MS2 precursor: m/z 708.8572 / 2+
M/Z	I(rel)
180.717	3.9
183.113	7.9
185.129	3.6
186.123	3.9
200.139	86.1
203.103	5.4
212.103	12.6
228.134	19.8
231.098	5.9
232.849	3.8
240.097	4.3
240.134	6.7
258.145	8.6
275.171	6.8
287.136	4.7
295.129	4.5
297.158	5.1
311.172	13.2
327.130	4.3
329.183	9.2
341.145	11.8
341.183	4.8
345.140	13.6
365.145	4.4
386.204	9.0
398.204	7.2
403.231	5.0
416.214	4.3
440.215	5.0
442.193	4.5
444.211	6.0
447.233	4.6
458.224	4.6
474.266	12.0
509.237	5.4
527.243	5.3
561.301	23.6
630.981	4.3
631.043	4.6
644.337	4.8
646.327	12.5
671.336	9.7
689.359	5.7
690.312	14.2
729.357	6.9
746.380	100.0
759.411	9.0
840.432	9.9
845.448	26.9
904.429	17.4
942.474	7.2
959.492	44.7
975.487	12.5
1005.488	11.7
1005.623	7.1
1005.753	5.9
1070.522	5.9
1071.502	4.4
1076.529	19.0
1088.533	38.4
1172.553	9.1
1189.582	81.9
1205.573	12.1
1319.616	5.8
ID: NITENVGQSAQQK (0.99)
Modifications: none | Matched intensity: 68% | Bond coverage: 10 of 12 | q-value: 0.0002 | Source protein: Protein LUC7 (LUC7, Q07508) | Location: 185-197 | Species: Saccharomyces cerevisiae | Neutral mass: 1415.700 Da | Residues whose order the peaks leave open: N1-I2, Q12-K13
Fragment annotation: 200.139 a2, 203.103 int. TE-CO, 228.134 b2, 231.098 int. TE, 258.145 y2-NH3, 275.171 y2, 287.136 int. QSA, 311.172 b3-H2O, 327.130 int. TEN-H2O, 329.183 b3, 345.140 int. TEN, 386.204 y3-NH3, 403.231 y3, 440.215 b4-H2O, 444.211 int. TENV, 458.224 b4, 474.266 y4, 561.301 y5, 671.336 b6, 689.359 y6, 729.357 y7-NH3, 746.380 y7, 845.448 y8, 959.492 y9, 1070.522 y10-H2O, 1071.502 y10-NH3, 1088.533 y10, 1172.553 y11-NH3, 1189.582 y11

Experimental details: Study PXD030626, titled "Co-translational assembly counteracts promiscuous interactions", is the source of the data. The sample under study is from Saccharomyces cerevisiae. The study asks whether structural motifs in yeast nucleoporins drive co-translational assembly of nuclear pore subcomplexes. Quantitative mass spectrometry of StrepII-tagged Nsp1 pull-downs compared complex composition between Nup57 wild-type and Nup57 mutant strains (alpha-beta domain deletion and CCS1 chimeras with Nup82). Conditions of this sample: material: affinity pull-down eluate. Protein cleavage by trypsin. MS used: Orbitrap Fusion Lumos. Note that fragments of known charge are reported as if singly charged.